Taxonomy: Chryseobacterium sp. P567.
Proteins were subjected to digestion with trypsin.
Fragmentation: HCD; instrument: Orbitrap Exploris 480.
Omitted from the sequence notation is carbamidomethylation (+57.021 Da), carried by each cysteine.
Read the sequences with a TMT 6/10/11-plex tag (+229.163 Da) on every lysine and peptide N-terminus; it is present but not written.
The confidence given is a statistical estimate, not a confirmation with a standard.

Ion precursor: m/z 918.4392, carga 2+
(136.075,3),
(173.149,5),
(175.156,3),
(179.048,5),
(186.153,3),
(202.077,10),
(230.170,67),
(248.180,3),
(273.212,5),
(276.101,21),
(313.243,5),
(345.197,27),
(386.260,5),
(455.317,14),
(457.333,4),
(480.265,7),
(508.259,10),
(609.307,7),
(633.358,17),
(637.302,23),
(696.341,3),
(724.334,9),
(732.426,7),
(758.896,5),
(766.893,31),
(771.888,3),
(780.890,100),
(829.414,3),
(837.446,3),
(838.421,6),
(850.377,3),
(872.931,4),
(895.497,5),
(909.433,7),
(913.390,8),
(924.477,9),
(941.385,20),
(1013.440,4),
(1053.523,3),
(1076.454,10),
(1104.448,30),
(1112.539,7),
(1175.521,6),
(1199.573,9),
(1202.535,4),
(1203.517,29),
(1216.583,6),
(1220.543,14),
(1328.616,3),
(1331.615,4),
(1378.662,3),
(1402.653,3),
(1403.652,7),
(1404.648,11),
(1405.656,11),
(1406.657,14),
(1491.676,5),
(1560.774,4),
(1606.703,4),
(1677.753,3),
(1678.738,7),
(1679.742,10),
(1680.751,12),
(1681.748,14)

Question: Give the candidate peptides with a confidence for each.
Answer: DYESGCYVKPC
Confidence: 99%

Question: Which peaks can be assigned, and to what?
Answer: 136.075 imm(Y); 179.048 y1; 230.170 intact tag; 276.101 y2; 345.197 b1; 455.317 int KP; 457.333 int VK; 480.265 a2; 508.259 b2; 609.307 a3; 633.358 y3; 637.302 b3; 696.341 a4; 724.334 b4; 732.426 y4; 771.888 b9-H2O++; 780.890 b9++; 829.414 b10++; 895.497 y5; 909.433 precursor-H2O++; 913.390 a6; 941.385 b6; 1076.454 a7; 1104.448 b7; 1112.539 y7; 1175.521 a8; 1199.573 y8; 1203.517 b8; 1328.616 y9; 1491.676 y10; 1560.774 b9

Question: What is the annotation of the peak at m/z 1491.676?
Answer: At m/z 1491.676 the ion is y10, which denotes the last 10 residues (YESGCYVKPC), charge 1+.

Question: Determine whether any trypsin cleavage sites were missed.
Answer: None were missed.